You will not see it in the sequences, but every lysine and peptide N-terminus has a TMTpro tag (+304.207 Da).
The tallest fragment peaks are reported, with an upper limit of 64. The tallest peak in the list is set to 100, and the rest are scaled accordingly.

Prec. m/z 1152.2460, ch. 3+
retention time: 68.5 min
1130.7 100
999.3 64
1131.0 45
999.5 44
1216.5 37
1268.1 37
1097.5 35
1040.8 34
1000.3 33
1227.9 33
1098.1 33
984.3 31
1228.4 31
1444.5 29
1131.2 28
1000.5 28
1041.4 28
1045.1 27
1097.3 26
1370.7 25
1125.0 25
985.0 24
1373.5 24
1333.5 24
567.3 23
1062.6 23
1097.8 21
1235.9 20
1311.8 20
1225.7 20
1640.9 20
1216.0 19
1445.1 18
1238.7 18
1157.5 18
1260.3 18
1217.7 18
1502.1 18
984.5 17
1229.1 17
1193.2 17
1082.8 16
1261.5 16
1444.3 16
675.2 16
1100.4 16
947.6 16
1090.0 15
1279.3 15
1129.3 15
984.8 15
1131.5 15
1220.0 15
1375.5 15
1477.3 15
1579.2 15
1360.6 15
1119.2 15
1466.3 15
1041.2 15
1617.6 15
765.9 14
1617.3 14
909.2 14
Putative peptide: FN(deam)KDQQSAFYEILNM(ox)PNLNEEQR with an M+1 precursor, doubtful
Labelled peaks: 567.3 = b2, 675.2 = y5, 984.3 = b11^2, 999.3 = y8, 1040.8 = b12^2, 1097.5 = b13^2, 1227.9 = y20^2 or b15^2, 1268.1 = b16-H2O^2 or b16-NH3^2, 1333.5 = b17^2, 1370.7 = b6, 1373.5 = y11, 1444.3 = y21^2

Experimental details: Taxon: Homo sapiens. Experimental condition: material: pluripotent stem cell chromatin; extract: anti-PCGF3+5 chromatin immunoprecipitation (RIME). The peptides come from proteins digested with trypsin. Instrument used: Orbitrap Fusion Lumos. Fragmentation used: CID. Fragments were measured at unit resolution, so match them within 0.5 m/z.